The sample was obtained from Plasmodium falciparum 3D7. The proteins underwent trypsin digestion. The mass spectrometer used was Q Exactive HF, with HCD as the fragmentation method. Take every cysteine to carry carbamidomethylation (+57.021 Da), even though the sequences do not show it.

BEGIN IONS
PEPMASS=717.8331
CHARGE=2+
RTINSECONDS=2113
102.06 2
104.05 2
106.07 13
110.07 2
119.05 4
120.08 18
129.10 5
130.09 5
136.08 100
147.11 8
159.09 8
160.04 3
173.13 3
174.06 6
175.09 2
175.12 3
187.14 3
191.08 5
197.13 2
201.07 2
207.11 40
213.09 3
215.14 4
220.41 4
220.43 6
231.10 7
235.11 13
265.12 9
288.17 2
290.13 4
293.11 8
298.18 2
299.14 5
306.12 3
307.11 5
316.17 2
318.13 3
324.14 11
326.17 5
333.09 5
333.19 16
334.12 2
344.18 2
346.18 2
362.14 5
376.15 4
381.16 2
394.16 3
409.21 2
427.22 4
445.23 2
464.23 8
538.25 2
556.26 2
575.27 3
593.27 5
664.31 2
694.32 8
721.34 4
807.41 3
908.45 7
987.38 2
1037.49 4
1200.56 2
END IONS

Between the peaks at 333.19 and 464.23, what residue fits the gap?
The distance between the peaks is 131.04, which fits the residue mass of methionine (M), 131.04.

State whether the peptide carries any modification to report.
The answer is no.

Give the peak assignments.
y1: 147.11
y2: 333.19
y3: 464.23
y4: 593.27
y5: 694.32
y6: 807.41
y7: 908.45
y8: 1037.49
y9: 1200.56
b2: 235.11
y1-H2O: 129.10
y1-NH3: 130.09
y2-NH3: 316.17
y4-H2O: 575.27
a2: 207.11
int(TL-CO): 187.14
int(TL-H2O): 197.13
int(ET-H2O): 213.09
int(TL): 215.14
int(ET): 231.10
int(YE-CO): 265.12
int(MW-CO): 290.13
int(YE): 293.11
int(MW): 318.13
int(ETL-H2O): 326.17
int(ETL): 344.18
int(TEM): 362.14
int(YET-H2O): 376.15
int(YET): 394.16
int(ETLT): 445.23
immonium E: 102.06
immonium M: 104.05
immonium Y: 136.08
immonium W: 159.09

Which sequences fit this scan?
AYYETLTEMWK (prob. 99%)